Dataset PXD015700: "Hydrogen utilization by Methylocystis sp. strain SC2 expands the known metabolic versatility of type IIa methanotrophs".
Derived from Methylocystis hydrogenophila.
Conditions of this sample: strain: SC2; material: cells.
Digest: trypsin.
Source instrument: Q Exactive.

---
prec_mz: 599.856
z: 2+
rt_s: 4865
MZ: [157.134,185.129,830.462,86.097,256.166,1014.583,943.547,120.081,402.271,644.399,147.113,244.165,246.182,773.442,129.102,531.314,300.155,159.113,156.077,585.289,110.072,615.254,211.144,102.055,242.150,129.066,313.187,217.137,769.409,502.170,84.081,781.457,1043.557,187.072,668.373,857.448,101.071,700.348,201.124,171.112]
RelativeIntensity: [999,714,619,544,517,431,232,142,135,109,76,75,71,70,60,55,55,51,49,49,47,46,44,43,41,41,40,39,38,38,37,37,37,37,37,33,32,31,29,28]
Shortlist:
- AIALGELEGVVK	0.99
Elemental formula: C54H95N13O17; Theoretical neutral mass: 1197.6969 Da; Explained intensity: 84%; Cleavages seen: 9 of 11; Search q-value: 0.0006; Protein: Dihydrolipoyl dehydrogenase (lpdA, A0ABX6ELI7); Measured neutral mass: 1197.697 Da
Peaks accounted for: 84.081 -> imm. K-17; 86.097 -> imm. L/I; 102.055 -> imm. E; 129.102 -> y1-18; 147.113 -> y1; 157.134 -> a2; 171.112 -> int(LG); 185.129 -> b2; 187.072 -> int(GE); 242.150 -> int(ALG); 246.182 -> y2; 256.166 -> b3; 300.155 -> int(LGE); 402.271 -> y4; 531.314 -> y5; 644.399 -> y6; 773.442 -> y7; 830.462 -> y8; 943.547 -> y9; 1014.583 -> y10